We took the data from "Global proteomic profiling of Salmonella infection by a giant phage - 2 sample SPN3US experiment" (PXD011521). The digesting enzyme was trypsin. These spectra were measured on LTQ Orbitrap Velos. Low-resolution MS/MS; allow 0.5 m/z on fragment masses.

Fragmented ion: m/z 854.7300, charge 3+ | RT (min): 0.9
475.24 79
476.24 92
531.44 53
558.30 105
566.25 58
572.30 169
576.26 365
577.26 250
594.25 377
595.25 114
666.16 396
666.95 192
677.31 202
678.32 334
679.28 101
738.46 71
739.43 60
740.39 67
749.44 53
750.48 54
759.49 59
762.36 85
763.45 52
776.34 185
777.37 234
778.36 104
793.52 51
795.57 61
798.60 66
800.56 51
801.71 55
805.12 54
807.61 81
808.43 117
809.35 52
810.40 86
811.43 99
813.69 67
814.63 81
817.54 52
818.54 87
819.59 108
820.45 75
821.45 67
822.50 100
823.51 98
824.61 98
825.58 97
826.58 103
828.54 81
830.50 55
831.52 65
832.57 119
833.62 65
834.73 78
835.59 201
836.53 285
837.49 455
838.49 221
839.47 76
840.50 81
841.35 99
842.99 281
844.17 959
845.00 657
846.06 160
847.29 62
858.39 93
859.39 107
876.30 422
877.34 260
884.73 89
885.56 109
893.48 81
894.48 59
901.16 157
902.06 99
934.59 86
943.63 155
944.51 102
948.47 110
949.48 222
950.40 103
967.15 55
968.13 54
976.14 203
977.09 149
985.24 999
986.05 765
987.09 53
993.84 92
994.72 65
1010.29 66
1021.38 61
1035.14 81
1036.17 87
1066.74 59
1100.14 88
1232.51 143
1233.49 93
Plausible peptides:
1. VTETYPANPN(deam)GSPDGITAVTTENGR (prob. 0.70)
2. VTETYPANPNGSPDGITAVTTEN(deam)GR (prob. 0.05)
3. VTETYPAN(deam)PNGSPDGITAVTTENGR (prob. 0.05)
4. none of these (prob. 0.20)
Localization is not certain.
Annotated peaks under the best match: y4 (475.24), a5 (566.25), y5 (576.26), b5 (594.25), b5 isotope (595.25), y13++ (666.16), y6 (677.31), b7 (762.36), b7 isotope (763.45), y7 (776.34), y16++ (795.57), y17++ (844.17), b8-H2O or b17++ (858.39), b8-NH3 (859.39), b8 (876.30), b8 isotope (877.34), y18++ (901.16), b19-H2O++ (934.59), b19++ (943.63), y9 (948.47), y20++ (985.24), b20++ (993.84), b22-H2O++ (1100.14), b12 (1232.51)